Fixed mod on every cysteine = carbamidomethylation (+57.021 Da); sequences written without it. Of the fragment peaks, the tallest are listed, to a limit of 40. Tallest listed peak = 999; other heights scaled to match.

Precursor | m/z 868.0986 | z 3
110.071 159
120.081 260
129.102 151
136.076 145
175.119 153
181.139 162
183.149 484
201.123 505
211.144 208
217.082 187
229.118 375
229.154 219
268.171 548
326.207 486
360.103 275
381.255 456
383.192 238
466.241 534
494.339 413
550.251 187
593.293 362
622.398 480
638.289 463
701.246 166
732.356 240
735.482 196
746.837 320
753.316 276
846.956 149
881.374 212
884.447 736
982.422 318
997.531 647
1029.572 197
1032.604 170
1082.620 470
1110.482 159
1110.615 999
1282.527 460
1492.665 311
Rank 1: EVVVRADDLLPLGDQTQDGDFGSR
Probability: 99%
Mods: none
Share of listed intensity explained: 60%
Cleavages seen: 12 of 23
Source protein: U4/U6.U5 tri-snRNP-associated protein 1 (SART1, O43290)
Taxon: Homo sapiens
Measured neutral mass: 2601.274 Da
Residues whose order the peaks leave open: E1-V2, V3-D8, P11-L12, G13-D14, G19-D20, F21-S23
Assignments:
y1 +R 175.119
y4 +FGS 466.241
y6 +GD 638.289
y7 +D 753.316
y8 +Q 881.374
y9 +T 982.422
y10 +Q 1110.482
y12 +GD 1282.527
y14 +PL 1492.665
y14++ 746.837
b2 +EV 229.118
b8 884.447
b9 +L 997.531
b10 +L 1110.615
a2 201.123
a10 1082.620
internal LP-CO 183.149
internal LP 211.144
internal PLGD 383.192
imm(F) 120.081

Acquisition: Species sampled: Homo sapiens. The sample: material: T lymphocyte nuclei; extract: TiO2 phosphopeptide enrichment; silac mix: resting vs IL-2 stimulated 5 min. The protease here was trypsin. Which fragmentation method? HCD.